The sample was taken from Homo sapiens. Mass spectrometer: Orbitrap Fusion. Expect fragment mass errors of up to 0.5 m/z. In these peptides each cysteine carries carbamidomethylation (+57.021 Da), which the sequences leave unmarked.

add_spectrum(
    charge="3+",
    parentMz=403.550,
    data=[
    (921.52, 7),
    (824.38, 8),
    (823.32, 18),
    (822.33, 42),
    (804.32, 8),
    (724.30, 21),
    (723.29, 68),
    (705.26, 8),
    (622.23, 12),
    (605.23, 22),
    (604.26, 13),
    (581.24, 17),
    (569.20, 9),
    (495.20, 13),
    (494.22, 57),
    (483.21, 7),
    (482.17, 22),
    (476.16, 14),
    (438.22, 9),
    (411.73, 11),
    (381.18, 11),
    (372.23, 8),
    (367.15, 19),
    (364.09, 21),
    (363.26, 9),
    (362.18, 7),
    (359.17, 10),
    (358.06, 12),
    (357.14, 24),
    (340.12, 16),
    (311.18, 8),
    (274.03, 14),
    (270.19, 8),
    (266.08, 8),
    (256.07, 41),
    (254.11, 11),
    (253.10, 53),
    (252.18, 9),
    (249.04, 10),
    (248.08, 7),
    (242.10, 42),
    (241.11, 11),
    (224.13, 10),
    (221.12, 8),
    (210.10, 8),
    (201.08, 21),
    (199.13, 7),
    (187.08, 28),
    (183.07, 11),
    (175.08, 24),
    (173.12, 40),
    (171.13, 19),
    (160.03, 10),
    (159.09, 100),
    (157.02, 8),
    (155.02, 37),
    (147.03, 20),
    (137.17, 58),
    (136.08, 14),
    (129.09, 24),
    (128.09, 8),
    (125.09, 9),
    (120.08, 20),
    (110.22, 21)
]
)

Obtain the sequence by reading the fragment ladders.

In neutral form, the 3+ precursor at m/z 403.550 has a mass of 1207.628 Da.

In the y series, reading runs from the C-terminus and begins at water plus a proton (19.018):
y(n) 155.02: +136.00 = a gap, not read here
y(n) 242.10: +87.08 = S
y(n) 357.14: +115.04 = D
y(n) 494.22: +137.08 = H
y(n) 622.23: +128.01 = K/Q
y(n) 723.29: +101.06 = T
y(n) 822.33: +99.04 = V
y(n) 921.52: +99.19 = V
Step from the last y ion to MH+: 287.12 = maybe M + R, or T + W; order not shown

These steps get as far as [287.12]VVT(K/Q)HDS[136.00], leaving the gaps open.

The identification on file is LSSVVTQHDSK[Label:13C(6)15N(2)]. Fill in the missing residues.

The gap of 287.12 is LSS, calculated 287.148.
The gap of 136.00 is K[Label:13C(6)15N(2)], calculated 136.109.
Peptide mass: 1207.629 Da (calculated).

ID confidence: 99%
Peak labels: 155.02 = y1, 242.10 = y2, 357.14 = y3, 494.22 = y4, 248.08 = y4++, 622.23 = y5, 723.29 = y6, 362.18 = y6++, 822.33 = y7, 411.73 = y7++, 921.52 = y8, 201.08 = b2, 224.13 = y2-H2O, 340.12 = y3-NH3, 476.16 = y4-H2O, 604.26 = y5-H2O, 605.23 = y5-NH3, 804.32 = y7-H2O, 183.07 = b2-H2O, 270.19 = b3-H2O, 173.12 = a2, 495.20 = y4 iso1, 724.30 = y6 iso1, 823.32 = y7 iso1